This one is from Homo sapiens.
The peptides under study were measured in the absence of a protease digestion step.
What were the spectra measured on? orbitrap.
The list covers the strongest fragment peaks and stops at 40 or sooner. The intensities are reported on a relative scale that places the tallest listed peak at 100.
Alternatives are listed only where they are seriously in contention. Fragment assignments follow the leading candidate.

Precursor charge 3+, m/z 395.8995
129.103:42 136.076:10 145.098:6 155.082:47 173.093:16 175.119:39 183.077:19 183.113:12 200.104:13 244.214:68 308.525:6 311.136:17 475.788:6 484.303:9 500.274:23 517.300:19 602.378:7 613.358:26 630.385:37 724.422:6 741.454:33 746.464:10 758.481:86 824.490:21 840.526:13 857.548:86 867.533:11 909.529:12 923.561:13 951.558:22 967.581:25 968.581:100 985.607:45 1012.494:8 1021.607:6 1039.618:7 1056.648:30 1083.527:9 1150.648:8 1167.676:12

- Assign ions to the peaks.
  175.12 (y1 +R) | 517.30 (y3 +WR) | 630.39 (y4 +I) | 758.48 (y5 +K) | 857.55 (y6 +V) | 985.61 (y7 +Q) | 1056.65 (y8 +A) | 500.27 (y3-NH3) | 613.36 (y4-NH3) | 741.45 (y5-NH3) | 840.53 (y6-NH3) | 968.58 (y7-NH3) | 1039.62 (y8-NH3) | 183.08 (b2-H2O) | 311.14 (b3-H2O) | 173.09 (a2) | 200.10 (int AQ)

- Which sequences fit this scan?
  * EAQVKIWRR, probability 99%